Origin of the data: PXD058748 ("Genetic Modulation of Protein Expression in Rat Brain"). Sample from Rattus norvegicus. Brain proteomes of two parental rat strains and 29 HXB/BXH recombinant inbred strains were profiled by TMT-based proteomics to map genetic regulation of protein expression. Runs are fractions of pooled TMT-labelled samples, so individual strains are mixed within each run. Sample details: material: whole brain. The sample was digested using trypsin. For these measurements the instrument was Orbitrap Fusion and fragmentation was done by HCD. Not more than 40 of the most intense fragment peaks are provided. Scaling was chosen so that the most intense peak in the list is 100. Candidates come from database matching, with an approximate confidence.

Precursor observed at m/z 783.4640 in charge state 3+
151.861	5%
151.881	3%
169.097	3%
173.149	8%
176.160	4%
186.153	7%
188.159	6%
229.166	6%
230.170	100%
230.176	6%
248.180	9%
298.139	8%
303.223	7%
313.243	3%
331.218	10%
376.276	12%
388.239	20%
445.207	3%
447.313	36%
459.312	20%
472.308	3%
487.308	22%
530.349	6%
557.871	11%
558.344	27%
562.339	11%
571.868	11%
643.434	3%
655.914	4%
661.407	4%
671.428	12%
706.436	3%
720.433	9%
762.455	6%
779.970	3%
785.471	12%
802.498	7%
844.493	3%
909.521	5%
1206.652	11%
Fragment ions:
y1: 376.276
y2: 447.313
y3: 562.339
y4: 661.407
y5: 762.455
y6: 909.521
y9: 1206.652
b1: 331.218
b2: 388.239
b3: 487.308
b4: 558.344
b5: 671.428
b6: 785.471
b7^2: 571.868
b9^2: 655.914
b10^2: 720.433
b12^2: 844.493
a1: 303.223
a3: 459.312
a4: 530.349
a5: 643.434
internal PA: 169.097
internal PAE: 298.139
internal PAEF: 445.207
internal NK[TMT6plex]: 472.308
intact tag: 230.170
Proposed sequence: [TMT6plex]-TGVAINK[TMT6plex]PAEFTVDAK[TMT6plex] (confidence 0.99)
Modified residues: a TMT 6/10/11-plex tag on the N-terminus, a TMT 6/10/11-plex tag on K7 and a TMT 6/10/11-plex tag on K16 | Calculated monoisotopic mass: 2347.3720 Da | Source protein: Filamin A (Flna, A0A8I5ZV49) | Residues: 685-700 | Residues whose order the peaks leave open: P8-A9